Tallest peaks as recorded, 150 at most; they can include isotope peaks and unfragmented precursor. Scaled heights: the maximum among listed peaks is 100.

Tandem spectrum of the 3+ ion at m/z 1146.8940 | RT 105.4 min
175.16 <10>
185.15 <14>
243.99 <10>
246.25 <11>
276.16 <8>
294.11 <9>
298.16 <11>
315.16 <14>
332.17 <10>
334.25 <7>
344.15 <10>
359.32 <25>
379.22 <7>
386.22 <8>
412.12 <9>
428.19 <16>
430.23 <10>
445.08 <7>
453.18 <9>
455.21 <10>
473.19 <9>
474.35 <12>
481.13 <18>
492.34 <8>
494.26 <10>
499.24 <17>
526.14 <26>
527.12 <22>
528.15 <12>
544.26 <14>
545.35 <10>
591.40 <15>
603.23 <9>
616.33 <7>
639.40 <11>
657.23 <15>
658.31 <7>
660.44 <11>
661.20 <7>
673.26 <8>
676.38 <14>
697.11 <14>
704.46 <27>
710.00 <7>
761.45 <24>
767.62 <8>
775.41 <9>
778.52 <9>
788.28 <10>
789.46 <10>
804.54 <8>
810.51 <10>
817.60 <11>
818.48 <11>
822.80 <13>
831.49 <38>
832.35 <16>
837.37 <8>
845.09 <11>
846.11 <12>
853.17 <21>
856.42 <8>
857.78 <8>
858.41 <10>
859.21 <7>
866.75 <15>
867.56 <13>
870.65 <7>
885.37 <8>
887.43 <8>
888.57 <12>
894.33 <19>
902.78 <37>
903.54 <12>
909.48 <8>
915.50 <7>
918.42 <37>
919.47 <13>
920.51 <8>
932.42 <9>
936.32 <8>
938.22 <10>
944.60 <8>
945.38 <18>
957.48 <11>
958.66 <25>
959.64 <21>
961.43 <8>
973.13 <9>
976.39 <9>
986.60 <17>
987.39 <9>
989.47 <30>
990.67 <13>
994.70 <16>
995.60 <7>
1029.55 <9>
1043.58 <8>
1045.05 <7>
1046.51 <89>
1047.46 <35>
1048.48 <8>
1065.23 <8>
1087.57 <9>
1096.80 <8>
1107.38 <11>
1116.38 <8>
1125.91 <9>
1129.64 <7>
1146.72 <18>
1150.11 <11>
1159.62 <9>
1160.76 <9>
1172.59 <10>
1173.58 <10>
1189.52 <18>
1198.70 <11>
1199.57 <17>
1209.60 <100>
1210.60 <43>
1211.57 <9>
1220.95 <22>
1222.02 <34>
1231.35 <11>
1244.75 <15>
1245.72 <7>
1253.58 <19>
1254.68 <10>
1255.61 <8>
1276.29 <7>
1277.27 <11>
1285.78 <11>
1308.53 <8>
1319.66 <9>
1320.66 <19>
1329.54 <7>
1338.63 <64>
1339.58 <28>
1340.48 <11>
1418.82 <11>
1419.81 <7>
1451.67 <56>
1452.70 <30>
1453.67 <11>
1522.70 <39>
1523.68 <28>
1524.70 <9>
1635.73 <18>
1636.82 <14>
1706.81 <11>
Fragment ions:
175.16	y1 +R
246.25	y2 +A
359.32	y3 +I
474.35	y4 +D
603.23	y5 +E
918.42	y7 +SC(nem)
989.47	y8 +A
1046.51	y9 +G
1209.60	y10 +Y
1338.63	y11 +E
1451.67	y12 +L
1522.70	y13 +A
1635.73	y14 +L
1706.81	y15 +A
1198.70	y21++
591.40	b6
704.46	b7 +L
761.45	b8 +G
915.50	b10 +PG
986.60	b11 +A
1043.58	b12 +G
1172.59	b13 +E
1319.66	b14 +M(ox)
660.44	b14++
1418.82	b15 +V
710.00	b15++
902.78	b19++
994.70	b21++ +LA
185.15	a2
958.66	a11
831.49	y6 or b17++
919.47	y7 isotope
990.67	y8 isotope
1047.46	y9 isotope
1210.60	y10 isotope
1419.81	b15 isotope
1452.70	y12 isotope
1523.68	y13 isotope
1636.82	y14 isotope
Proposed peptide: VLGAHILGPGAGEM(ox)VNEAALALEYGASC(nem)EDIAR
Chance of being right: 99%
Other possibilities: nothing close
Mods: oxidation on M14 and N-ethylmaleimide on C28; Monoisotopic mass: 3437.6595 Da; Error: +0.2 ppm; Explained intensity: 44%; Bonds covered: 23 of 32; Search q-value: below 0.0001; Measured neutral mass: 3437.660 Da

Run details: The study covers Homo sapiens and Mus musculus. Sample details: extract: in-gel tryptic digest. Digestion enzyme: trypsin. Mass spectrometer Orbitrap Fusion Lumos, fragmentation HCD. MS2 resolution: low (0.5 m/z tolerance).